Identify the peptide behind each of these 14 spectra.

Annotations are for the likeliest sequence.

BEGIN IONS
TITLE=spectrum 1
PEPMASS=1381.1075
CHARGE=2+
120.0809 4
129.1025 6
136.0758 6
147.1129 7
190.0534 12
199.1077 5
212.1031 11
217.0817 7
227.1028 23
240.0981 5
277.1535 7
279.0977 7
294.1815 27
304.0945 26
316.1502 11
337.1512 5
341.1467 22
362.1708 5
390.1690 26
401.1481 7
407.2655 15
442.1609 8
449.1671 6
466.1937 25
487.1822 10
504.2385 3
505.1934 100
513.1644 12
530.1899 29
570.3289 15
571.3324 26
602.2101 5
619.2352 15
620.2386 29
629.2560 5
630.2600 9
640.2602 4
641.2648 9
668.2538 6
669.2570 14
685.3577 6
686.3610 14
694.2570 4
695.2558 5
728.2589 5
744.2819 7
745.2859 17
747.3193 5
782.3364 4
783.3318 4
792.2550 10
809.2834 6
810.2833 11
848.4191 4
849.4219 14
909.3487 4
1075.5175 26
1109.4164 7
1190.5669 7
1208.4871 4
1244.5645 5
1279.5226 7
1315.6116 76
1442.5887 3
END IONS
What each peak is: 120.08 = immonium F; 136.08 = immonium Y; 217.08 = b2; 316.15 = b3; 504.24 = y4; 747.32 = y6; 1109.42 = y9; 1208.49 = y10; 1279.52 = y11; 1442.59 = y12
Best match: SEVLFNPTC(+57.02)SALYAVC(+57.02)SDQDAEER, 90%
Theoretical neutral mass: 2760.2007 Da
Precursor error: -0.1 ppm
Precursor neutral mass: 2760.200 Da
Stretches of unproven order: S1-E2, L4-L12, C16-D18, Q19-D20, A21-R24

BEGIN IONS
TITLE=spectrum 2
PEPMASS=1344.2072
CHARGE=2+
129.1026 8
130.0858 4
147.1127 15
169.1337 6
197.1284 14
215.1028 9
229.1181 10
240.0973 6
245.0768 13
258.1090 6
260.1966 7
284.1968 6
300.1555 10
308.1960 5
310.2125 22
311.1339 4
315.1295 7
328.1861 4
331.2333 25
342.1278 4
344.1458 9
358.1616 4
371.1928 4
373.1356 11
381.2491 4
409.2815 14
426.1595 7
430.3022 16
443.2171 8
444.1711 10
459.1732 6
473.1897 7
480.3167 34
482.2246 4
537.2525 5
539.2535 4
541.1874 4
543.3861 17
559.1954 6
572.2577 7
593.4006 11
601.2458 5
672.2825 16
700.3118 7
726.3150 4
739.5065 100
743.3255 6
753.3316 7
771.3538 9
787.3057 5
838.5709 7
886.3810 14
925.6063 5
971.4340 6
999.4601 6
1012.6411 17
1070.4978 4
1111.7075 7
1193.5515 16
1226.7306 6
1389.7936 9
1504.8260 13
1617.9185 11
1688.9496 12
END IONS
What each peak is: 129.10 = y1-H2O; 130.09 = y1-NH3; 147.11 = y1; 169.13 = int VP-CO; 197.13 = int VP; 215.10 = b2; 229.12 = int DI; 240.10 = int EQ-H2O; 245.08 = int DE; 258.11 = int EQ; 260.20 = y2; 284.20 = int LVA; 300.16 = int ADL; 310.21 = int PVL; 315.13 = int QAD; 328.19 = b3; 331.23 = y3; 344.15 = int DID; 358.16 = int IDE; 371.19 = int ADLA; 373.14 = int DEQ; 409.28 = int VPVL; 430.30 = y4; 443.22 = b4; 444.17 = int DEQA; 473.19 = int DIDE; 480.32 = int PVLVA; 543.39 = y5; 572.26 = b5; 593.40 = int PVLVAI; 700.31 = b6; 739.51 = y7; 753.33 = b7-H2O; 771.35 = b7; 838.57 = y8; 886.38 = b8; 925.61 = y9; 999.46 = b9; 1012.64 = y10; 1070.50 = b10; 1111.71 = y11; 1226.73 = y12; 1389.79 = y13; 1504.83 = y14; 1617.92 = y15; 1688.95 = y16
Best match: VDIDEQADLALDYDVSSVPVLVAIK, 99%
Theoretical neutral mass: 2686.3953 Da
Precursor error: +1.7 ppm
Precursor neutral mass: 2686.400 Da
Stretches of unproven order: V1-D2, P19-V20

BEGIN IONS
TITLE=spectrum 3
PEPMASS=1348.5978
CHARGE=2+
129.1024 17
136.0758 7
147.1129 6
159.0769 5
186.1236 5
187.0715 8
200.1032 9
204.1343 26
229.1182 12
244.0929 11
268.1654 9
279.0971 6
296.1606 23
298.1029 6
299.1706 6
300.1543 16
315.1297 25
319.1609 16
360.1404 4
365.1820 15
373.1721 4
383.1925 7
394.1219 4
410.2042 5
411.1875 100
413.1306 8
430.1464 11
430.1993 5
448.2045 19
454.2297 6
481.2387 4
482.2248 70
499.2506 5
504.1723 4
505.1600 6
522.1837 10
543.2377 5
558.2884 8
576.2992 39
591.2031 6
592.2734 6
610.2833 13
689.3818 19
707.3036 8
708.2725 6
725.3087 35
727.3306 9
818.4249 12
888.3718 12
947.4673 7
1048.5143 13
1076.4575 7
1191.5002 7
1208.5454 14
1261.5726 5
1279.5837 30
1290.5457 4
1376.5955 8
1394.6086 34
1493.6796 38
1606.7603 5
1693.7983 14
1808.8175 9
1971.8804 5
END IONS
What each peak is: 129.10 = y1-H2O; 136.08 = immonium Y; 147.11 = y1; 159.08 = int DA-CO; 186.12 = y2-H2O; 187.07 = int DA; 200.10 = int AQ; 204.13 = y2; 229.12 = int LD; 244.09 = int QD; 268.17 = a3; 279.10 = int DY; 296.16 = b3; 300.15 = int ALD; 315.13 = int DAQ; 319.16 = y3; 360.14 = int TEE; 373.17 = int KED; 383.19 = a4; 394.12 = int DYD; 411.19 = b4; 448.20 = y4; 454.23 = a5; 482.22 = b5; 522.18 = int QDYD; 558.29 = y5-H2O; 576.30 = y5; 592.27 = b6-H2O; 610.28 = b6; 689.38 = y6; 707.30 = b7-H2O; 725.31 = b7; 818.42 = y7; 888.37 = b8; 947.47 = y8; 1048.51 = y9; 1208.55 = y10; 1261.57 = y11-H2O; 1279.58 = y11; 1376.60 = y12-H2O; 1394.61 = y12; 1493.68 = y13; 1606.76 = y14; 1693.80 = y15; 1808.82 = y16; 1971.88 = y17
Best match: (-17.03)-QALDAQDYDSIVDAC(+57.02)TEEIKEDGK, 99%
Theoretical neutral mass: 2695.1807 Da
Precursor error: +0.1 ppm
Protein match: Mitochondrial import receptor subunit TOM70 (SFRICE005413.2, A0A2H1VZ49)
Precursor neutral mass: 2695.181 Da
Stretches of unproven order: Q1-L3

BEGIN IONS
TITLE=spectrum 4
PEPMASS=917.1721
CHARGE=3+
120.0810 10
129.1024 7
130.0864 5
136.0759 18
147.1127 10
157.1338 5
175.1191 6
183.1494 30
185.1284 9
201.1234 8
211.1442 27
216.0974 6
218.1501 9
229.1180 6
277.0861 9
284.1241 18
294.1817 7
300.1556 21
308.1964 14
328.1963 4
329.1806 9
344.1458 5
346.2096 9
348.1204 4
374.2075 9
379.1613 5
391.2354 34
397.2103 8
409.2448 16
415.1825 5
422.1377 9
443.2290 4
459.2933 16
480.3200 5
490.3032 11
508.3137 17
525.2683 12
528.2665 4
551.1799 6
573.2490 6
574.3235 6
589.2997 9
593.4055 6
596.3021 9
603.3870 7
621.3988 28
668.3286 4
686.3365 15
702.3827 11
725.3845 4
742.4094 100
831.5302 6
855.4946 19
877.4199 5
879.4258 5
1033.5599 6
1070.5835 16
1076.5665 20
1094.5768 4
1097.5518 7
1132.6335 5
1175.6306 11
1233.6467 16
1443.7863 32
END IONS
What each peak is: 129.10 = y1-H2O; 130.09 = y1-NH3; 136.08 = immonium Y; 147.11 = y1; 157.13 = a2; 183.15 = int PL-CO; 185.13 = b2; 201.12 = y2-NH3; 211.14 = int PL; 216.10 = int SQ; 218.15 = y2; 229.12 = int DL; 284.12 = int PAD; 300.16 = b3; 308.20 = int PPL; 328.20 = y3-H2O; 329.18 = y3-NH3; 344.15 = int DLD; 346.21 = y3; 374.21 = int PIY; 379.16 = int YSQ; 397.21 = int LPAD; 409.24 = int PPLT; 415.18 = int ADLD; 459.29 = y4; 508.31 = int PPLTV; 525.27 = int PADLQ; 528.27 = b5; 574.32 = y5; 589.30 = int PIYSQ; 596.30 = int PADLQA; 621.40 = int PPLTVL; 668.33 = b7-H2O; 686.34 = b7; 702.38 = int PIYSQL; 725.38 = y7-NH3; 742.41 = y7; 855.49 = y8; 1070.58 = y10; 1076.57 = b11-H2O; 1094.58 = b11; 1175.63 = b12-H2O; 1233.65 = y11; 1443.79 = y13
Best match: LADLDSAPPLTVLPIYSQLPADLQAK, 99%
Theoretical neutral mass: 2748.4949 Da
Precursor error: -0.2 ppm
Precursor neutral mass: 2748.494 Da
Stretches of unproven order: L1-A2, L4-D5, S6-A7, P8-T11, V12-L13, P14-I15, S17-Q18, P20-A21

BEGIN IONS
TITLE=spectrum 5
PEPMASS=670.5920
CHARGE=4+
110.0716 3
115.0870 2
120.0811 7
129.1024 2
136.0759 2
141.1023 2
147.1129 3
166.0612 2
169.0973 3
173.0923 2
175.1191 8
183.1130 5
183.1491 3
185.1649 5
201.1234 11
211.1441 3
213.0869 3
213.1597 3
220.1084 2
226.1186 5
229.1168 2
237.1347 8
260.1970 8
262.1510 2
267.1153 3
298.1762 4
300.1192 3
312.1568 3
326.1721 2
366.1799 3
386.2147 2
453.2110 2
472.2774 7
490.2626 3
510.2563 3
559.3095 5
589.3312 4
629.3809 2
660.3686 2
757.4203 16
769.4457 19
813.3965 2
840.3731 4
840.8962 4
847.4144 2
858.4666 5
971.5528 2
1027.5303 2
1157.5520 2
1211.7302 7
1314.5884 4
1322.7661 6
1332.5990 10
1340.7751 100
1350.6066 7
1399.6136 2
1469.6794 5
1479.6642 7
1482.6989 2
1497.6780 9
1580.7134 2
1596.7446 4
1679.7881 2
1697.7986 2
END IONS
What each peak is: 110.07 = immonium H; 120.08 = immonium F; 129.10 = y1-H2O; 147.11 = y1; 237.13 = b2; 260.20 = y2; 298.18 = int PLS; 300.12 = int SPD; 326.17 = int PDI; 366.18 = b3; 453.21 = b4; 472.28 = y4; 510.26 = int PLSPD; 559.31 = y5; 757.42 = y15-H2O²⁺; 769.45 = y7; 1332.60 = b12-H2O; 1350.61 = b12; 1469.68 = a13; 1479.66 = b13-H2O; 1497.68 = b13; 1596.74 = b14; 1679.79 = b15-H2O; 1697.80 = b15
Best match: VHESLGLDHC(+57.02)TTFVTAAAPLSPDIK, 99%
Theoretical neutral mass: 2678.3374 Da
Precursor error: +0.6 ppm
Precursor neutral mass: 2678.339 Da
Stretches of unproven order: V1-H2, L5-T12, P19-L20, P22-D23

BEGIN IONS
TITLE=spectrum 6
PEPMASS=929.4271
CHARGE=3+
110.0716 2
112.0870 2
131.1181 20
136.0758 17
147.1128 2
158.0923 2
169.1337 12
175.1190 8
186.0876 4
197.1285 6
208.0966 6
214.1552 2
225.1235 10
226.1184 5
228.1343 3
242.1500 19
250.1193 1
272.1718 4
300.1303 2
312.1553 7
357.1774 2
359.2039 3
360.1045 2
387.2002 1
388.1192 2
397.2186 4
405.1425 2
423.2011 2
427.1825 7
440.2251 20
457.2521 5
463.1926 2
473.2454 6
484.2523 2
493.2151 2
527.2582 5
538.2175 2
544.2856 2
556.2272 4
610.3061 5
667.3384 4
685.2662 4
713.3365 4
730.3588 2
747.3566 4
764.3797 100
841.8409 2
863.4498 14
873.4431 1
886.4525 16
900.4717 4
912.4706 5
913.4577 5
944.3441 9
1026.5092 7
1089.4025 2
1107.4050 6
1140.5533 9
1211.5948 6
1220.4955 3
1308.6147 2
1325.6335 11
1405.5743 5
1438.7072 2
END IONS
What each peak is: 110.07 = immonium H; 112.09 = immonium R-NH3; 136.08 = immonium Y; 158.09 = y1-NH3; 169.13 = int PV-CO; 175.12 = y1; 186.09 = int NA; 197.13 = int PV; 214.16 = a2; 225.12 = b2-NH3; 226.12 = int QP; 228.13 = int IN; 242.15 = b2; 272.17 = y2; 300.13 = int NAN; 312.16 = int PVD; 359.20 = y3; 360.10 = int DDE; 427.18 = int PVDD; 463.19 = int NANY; 473.25 = y4; 493.22 = int PGHNS; 556.23 = int PVDDE; 610.31 = y5; 685.27 = int PVDDEE; 747.36 = y7-NH3; 764.38 = y7; 863.45 = y8; 1026.51 = y9; 1140.55 = y10; 1211.59 = y11; 1308.61 = y12-NH3; 1325.63 = y12; 1438.71 = y13
Best match: LQPVDDEEGSDYINANYVPGHNSPR, 99%
Theoretical neutral mass: 2785.2580 Da
Precursor error: +0.5 ppm
Precursor neutral mass: 2785.259 Da
Stretches of unproven order: L1-Q2, P3-Y12, P19-G20

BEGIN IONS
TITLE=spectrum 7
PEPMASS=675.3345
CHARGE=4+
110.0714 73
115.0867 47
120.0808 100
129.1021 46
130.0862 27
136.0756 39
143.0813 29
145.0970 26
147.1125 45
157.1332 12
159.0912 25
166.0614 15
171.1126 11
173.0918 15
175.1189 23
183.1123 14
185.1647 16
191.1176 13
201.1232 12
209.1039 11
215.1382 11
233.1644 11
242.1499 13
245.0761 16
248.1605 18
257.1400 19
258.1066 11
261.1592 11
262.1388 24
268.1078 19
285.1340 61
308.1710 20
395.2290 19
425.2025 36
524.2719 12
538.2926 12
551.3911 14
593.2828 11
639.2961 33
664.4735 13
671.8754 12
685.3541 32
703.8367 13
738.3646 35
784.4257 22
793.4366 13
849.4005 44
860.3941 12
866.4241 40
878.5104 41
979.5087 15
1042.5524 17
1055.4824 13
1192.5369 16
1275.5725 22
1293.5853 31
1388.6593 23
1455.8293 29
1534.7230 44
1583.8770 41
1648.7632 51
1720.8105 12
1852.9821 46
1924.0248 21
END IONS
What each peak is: 110.07 = immonium H; 120.08 = immonium F; 129.10 = y1-H2O; 130.09 = y1-NH3; 147.11 = y1; 171.11 = b2; 209.10 = int AH; 215.14 = int TL; 233.16 = int FL-CO; 242.15 = int LQ; 245.08 = int DE; 248.16 = y2; 261.16 = int FL; 308.17 = b3; 395.23 = y3; 425.20 = y7-NH3²⁺; 524.27 = y4; 639.30 = y5; 703.84 = b12²⁺; 738.36 = y6; 849.40 = y7-NH3; 866.42 = y7; 979.51 = y8; 1055.48 = b9; 1192.54 = b10; 1275.57 = b11-H2O; 1293.59 = b11; 1388.66 = b12-H2O; 1534.72 = b13; 1648.76 = b14
Best match: VAHNDEFLEHTLQNALQVDEFTK, 99%
Theoretical neutral mass: 2697.3035 Da
Precursor error: +2.0 ppm
Precursor neutral mass: 2697.309 Da
Stretches of unproven order: V1-A2, N4-E9

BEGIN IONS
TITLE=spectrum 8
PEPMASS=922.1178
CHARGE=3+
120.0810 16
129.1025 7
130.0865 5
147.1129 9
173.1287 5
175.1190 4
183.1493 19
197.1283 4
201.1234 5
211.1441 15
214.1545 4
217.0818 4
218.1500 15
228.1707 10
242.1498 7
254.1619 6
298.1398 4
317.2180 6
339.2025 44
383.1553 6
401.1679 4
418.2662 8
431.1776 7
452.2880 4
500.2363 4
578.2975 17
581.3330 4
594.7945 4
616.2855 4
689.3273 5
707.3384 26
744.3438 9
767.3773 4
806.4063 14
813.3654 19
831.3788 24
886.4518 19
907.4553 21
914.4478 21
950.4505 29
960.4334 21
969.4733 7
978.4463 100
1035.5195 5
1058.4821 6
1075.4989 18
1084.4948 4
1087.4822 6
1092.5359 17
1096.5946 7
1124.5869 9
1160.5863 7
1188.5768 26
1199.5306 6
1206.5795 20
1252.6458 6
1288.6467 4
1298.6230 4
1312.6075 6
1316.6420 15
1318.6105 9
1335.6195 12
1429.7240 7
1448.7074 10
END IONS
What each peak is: 120.08 = immonium F; 129.10 = y1-H2O; 130.09 = y1-NH3; 147.11 = y1; 183.15 = int PL-CO; 201.12 = y2-NH3; 211.14 = int PL; 214.15 = int LQ-CO; 218.15 = y2; 242.15 = int LQ; 254.16 = b2; 317.22 = y3; 339.20 = int PLQ; 418.27 = y4; 452.29 = int PLQL; 578.30 = y5; 581.33 = int PLQLE; 594.79 = b10²⁺; 616.29 = b5; 689.33 = y6-H2O; 707.34 = y6; 744.34 = b6; 767.38 = b7-CH4SO; 806.41 = y7; 813.37 = b7-H2O; 831.38 = b7; 907.46 = y8; 914.45 = b8-CH4SO; 950.45 = a8; 960.43 = b8-H2O; 978.45 = b8; 1035.52 = y9; 1058.48 = b9-NH3; 1075.50 = b9; 1092.54 = y10; 1124.59 = b10-CH4SO; 1160.59 = a10; 1188.58 = b10; 1206.58 = y11; 1252.65 = b11-CH4SO; 1288.65 = a11; 1298.62 = b11-H2O; 1316.64 = b11; 1335.62 = y12; 1429.72 = b12; 1448.71 = y13
Best match: RPSQM(+15.99)QSFPLQLENGQTVEC(+57.02)TVAK, 99%
Theoretical neutral mass: 2763.3320 Da
Precursor error: -0.2 ppm
Precursor neutral mass: 2763.332 Da
Stretches of unproven order: R1-P2, S3-M5

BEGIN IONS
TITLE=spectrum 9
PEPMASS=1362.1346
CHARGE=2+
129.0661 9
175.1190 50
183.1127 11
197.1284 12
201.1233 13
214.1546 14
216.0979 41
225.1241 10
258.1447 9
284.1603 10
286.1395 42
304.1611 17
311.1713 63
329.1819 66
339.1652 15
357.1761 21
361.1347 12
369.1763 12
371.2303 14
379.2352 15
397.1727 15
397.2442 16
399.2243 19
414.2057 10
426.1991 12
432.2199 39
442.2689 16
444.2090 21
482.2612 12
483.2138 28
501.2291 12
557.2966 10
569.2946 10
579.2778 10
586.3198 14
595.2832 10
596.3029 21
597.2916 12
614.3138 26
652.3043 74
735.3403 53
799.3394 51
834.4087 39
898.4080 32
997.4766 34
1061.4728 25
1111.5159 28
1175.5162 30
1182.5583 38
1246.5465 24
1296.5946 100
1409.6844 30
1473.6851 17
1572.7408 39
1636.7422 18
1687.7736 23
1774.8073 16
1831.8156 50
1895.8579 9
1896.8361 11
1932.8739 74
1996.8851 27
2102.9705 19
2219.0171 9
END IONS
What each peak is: 175.12 = y1; 183.11 = b2-H2O; 201.12 = b2; 216.10 = int SQ; 286.14 = int IDG; 304.16 = y2; 311.17 = b3-H2O; 329.18 = b3; 357.18 = int QID; 361.13 = int TGSD; 399.22 = int IDGI; 414.21 = y3-H2O; 432.22 = y3; 442.27 = b4; 444.21 = int SQID; 557.30 = b5; 586.32 = a6; 595.28 = y4; 596.30 = b6-H2O; 597.29 = b6-NH3; 614.31 = b6; 652.30 = y5; 735.34 = y6-CH4SO; 799.34 = y6; 834.41 = y7-CH4SO; 898.41 = y7; 997.48 = y8-CH4SO; 1061.47 = y8; 1111.52 = y9-CH4SO; 1175.52 = y9; 1182.56 = y10-CH4SO; 1246.55 = y10; 1296.59 = y23-H2O²⁺; 1409.68 = y12-CH4SO; 1473.69 = y12; 1572.74 = y13-CH4SO; 1636.74 = y13; 1687.77 = y14-CH4SO; 1774.81 = y15-CH4SO; 1831.82 = y16-CH4SO; 1932.87 = y17-CH4SO; 1996.89 = y17; 2102.97 = y19-CH4SO
Best match: LSQIDGITGSDYINANYVM(+15.99)GYQER, 99%
Theoretical neutral mass: 2722.2545 Da
Precursor error: +0.1 ppm
Precursor neutral mass: 2722.255 Da
Stretches of unproven order: L1-S2, T8-D11, I13-N14

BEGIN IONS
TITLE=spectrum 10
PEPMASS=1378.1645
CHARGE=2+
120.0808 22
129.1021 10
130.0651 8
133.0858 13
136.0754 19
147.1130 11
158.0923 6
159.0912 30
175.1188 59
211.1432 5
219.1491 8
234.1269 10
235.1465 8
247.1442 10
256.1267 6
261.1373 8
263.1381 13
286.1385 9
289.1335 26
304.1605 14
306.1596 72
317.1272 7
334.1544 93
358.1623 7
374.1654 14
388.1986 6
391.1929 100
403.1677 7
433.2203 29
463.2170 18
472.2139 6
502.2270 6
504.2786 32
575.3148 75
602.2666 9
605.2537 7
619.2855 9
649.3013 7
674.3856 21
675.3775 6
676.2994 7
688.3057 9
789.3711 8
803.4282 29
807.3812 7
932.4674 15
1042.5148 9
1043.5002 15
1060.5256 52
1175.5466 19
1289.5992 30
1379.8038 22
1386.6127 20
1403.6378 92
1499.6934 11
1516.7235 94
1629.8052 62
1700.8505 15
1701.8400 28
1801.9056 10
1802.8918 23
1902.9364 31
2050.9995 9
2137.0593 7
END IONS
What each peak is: 120.08 = immonium F; 158.09 = y1-NH3; 159.09 = immonium W; 175.12 = y1; 219.15 = int FV-CO; 247.14 = int FV; 286.14 = int VAD; 304.16 = y2; 306.16 = a2; 334.15 = b2; 358.16 = int EEV; 374.17 = y3-NH3; 391.19 = y3; 433.22 = b3; 504.28 = y4; 575.31 = y5; 619.29 = b5; 674.39 = y6; 688.31 = b6-H2O; 803.43 = y7; 932.47 = y8; 1042.51 = y9-H2O; 1043.50 = y9-NH3; 1060.53 = y9; 1175.55 = y10; 1289.60 = y11; 1386.61 = y12-NH3; 1403.64 = y12; 1499.69 = y13-NH3; 1516.72 = y13; 1629.81 = y14; 1700.85 = y15; 1701.84 = y15 M+1; 1801.91 = y16; 1902.94 = y17; 2137.06 = y19
Best match: WFVADSFTTALLNNDQEEVAISER, 99%
Theoretical neutral mass: 2754.3137 Da
Precursor error: +0.3 ppm
Protein match: Lamin-C (LOC118270530, A0A2H1V9Y5)
Precursor neutral mass: 2754.314 Da
Stretches of unproven order: W1-F2, A4-D5, S6-F7

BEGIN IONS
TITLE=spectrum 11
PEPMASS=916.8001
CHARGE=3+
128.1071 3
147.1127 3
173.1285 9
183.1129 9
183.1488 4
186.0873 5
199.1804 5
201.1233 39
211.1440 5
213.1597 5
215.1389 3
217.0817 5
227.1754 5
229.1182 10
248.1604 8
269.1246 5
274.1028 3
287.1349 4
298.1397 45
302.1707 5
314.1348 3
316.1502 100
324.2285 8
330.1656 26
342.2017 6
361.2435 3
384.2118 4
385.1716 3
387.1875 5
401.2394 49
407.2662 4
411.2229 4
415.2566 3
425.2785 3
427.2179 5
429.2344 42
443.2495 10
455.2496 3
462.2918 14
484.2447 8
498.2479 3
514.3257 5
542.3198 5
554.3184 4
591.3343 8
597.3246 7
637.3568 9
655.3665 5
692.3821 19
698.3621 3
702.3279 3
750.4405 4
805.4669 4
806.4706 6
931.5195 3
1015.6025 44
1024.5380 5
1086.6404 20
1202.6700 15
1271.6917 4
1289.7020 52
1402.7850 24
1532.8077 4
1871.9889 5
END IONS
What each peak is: 147.11 = y1; 186.09 = b2; 269.12 = b3-H2O; 287.13 = b3; 931.52 = y8; 1532.81 = y13; 1871.99 = y16
Best match: GQTIAYENPEITQQMLTAVEEVRK, 90%
Theoretical neutral mass: 2747.3800 Da
Precursor error: -0.6 ppm
Precursor neutral mass: 2747.378 Da
Stretches of unproven order: G1-Q2, I4-N8, P9-I11, T12-L16, T17-R23

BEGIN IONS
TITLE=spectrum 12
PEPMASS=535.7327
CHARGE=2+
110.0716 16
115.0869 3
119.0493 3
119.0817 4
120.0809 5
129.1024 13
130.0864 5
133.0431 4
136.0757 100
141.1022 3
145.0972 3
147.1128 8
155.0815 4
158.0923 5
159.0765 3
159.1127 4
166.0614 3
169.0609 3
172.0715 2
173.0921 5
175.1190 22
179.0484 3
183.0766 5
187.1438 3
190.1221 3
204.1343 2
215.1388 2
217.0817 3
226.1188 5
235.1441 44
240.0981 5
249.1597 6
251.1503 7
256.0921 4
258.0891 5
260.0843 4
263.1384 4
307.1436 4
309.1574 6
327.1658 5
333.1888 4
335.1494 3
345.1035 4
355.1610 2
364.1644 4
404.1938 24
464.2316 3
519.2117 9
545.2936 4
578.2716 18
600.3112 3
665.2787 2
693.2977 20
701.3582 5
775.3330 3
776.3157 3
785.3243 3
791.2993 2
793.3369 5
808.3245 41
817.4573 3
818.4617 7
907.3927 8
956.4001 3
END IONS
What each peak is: 136.08 = immonium Y; 158.09 = y1-NH3; 159.08 = int SA; 175.12 = y1; 235.14 = a2; 263.14 = b2; 333.19 = y3; 345.10 = int DDN; 464.23 = y4; 578.27 = y5; 693.30 = y6; 791.30 = y7-NH3; 808.32 = y7; 907.39 = y8
Best match: YVDDNMSAR, 99%
Theoretical neutral mass: 1069.4499 Da
Precursor error: +0.9 ppm
Precursor neutral mass: 1069.451 Da
Stretches of unproven order: S7-A8

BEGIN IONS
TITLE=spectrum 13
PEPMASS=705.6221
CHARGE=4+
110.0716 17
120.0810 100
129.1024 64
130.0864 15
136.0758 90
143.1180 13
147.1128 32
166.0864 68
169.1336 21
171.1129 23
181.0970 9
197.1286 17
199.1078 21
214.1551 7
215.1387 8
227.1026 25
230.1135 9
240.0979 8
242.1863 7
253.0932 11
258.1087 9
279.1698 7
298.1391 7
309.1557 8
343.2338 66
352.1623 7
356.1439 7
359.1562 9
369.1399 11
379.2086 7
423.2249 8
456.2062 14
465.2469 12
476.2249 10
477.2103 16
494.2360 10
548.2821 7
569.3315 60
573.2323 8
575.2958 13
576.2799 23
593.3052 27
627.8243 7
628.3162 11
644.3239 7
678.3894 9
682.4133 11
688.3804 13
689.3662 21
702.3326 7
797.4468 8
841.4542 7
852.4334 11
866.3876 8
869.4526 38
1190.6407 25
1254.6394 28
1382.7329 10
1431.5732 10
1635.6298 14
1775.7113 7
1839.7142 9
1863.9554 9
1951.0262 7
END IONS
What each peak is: 110.07 = immonium H; 129.10 = y1-H2O; 130.09 = y1-NH3; 136.08 = immonium Y; 147.11 = y1; 169.13 = int PV-CO; 171.11 = int PT-CO; 181.10 = int PT-H2O; 197.13 = int PV; 199.11 = int PT; 214.16 = a2; 227.10 = int PE; 230.11 = int TQ; 240.10 = int QE-H2O; 242.19 = int IK; 253.09 = int HD; 258.11 = int QE; 343.23 = y3; 352.16 = int HDV; 359.16 = int TQE; 379.21 = b3; 423.22 = int PEPV; 456.21 = int PTQE; 465.25 = int LHDV; 476.22 = b4-H2O; 477.21 = b4-NH3; 494.24 = b4; 569.33 = y5; 573.23 = int PVNM(+15.99)D; 575.30 = b5-H2O; 576.28 = b5-NH3; 593.31 = b5; 627.82 = y11²⁺; 682.41 = y6; 688.38 = b6-H2O; 689.37 = b6-NH3; 797.45 = y7; 841.45 = a7; 852.43 = b7-NH3; 869.45 = b7; 1190.64 = y11-CH4SO; 1254.64 = y11; 1382.73 = y12; 1951.03 = y17
Best match: QLHDVLYPTQEIKPVNM(+15.99)DIPEPVK, 90%
Theoretical neutral mass: 2818.4575 Da
Precursor error: +0.6 ppm
Precursor neutral mass: 2818.459 Da
Stretches of unproven order: Q1-H3, L6-Y7, P8-I12, P14-M17, P20-E21, P22-V23

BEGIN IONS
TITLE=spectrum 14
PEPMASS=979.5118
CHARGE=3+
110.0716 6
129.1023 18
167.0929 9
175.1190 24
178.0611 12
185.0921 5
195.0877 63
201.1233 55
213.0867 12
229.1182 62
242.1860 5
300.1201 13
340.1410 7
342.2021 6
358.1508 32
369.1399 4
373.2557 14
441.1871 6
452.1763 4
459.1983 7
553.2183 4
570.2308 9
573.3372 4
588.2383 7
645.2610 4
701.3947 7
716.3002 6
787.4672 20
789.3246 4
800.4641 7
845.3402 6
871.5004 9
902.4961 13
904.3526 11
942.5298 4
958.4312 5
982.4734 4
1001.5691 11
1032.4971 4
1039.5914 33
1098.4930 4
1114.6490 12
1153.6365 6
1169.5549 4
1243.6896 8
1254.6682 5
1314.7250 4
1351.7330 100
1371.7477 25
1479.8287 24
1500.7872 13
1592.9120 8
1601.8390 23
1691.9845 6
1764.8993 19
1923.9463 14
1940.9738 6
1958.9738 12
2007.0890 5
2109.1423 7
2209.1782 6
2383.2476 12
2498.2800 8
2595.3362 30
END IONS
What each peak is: 175.12 = y1; 185.09 = int PD-CO; 201.12 = a2; 213.09 = int PD; 229.12 = b2; 242.19 = int LK; 300.12 = int PDS; 342.20 = b3; 573.34 = y5; 701.39 = y6; 800.46 = y7; 871.50 = y8; 942.53 = y9; 1039.59 = y10; 1153.64 = y11; 1351.73 = y13; 1479.83 = y14; 1592.91 = y15; 1691.98 = y16; 2007.09 = y19; 2209.18 = y21; 2383.25 = y23; 2498.28 = y24; 2595.34 = y25
Best match: DLLPDSSTTAEDVLKPTNPAAVQAVLDR, 99%
Theoretical neutral mass: 2935.5138 Da
Precursor error: -0.1 ppm
Precursor neutral mass: 2935.514 Da
Stretches of unproven order: D1-L2, A10-D12, P16-T17, A24-D27

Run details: The study's record names Spodoptera frugiperda and Trichoplusia ni. The protein sample was treated with trypsin for digestion. Processing: isotope clusters collapsed and converted to charge 1; other peaks left as measured.